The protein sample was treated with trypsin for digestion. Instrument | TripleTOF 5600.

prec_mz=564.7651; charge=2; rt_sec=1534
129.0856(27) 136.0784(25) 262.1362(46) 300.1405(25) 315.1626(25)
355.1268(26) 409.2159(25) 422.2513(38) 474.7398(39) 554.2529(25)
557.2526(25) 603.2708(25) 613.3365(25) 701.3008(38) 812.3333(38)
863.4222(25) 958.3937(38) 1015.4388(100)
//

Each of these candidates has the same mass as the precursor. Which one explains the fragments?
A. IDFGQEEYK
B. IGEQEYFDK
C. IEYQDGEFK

B - IGEQEYFDK. A count of matched b and y ions gives 1 for A, 5 for B and 1 for C.

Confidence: 99%
Assignments: immonium Y 136.0784, y2 262.1362, y3 409.2159, y4-H2O 554.2529, b5 557.2526, y5 701.3008, y6-NH3 812.3333, y7 958.3937, y8 1015.4388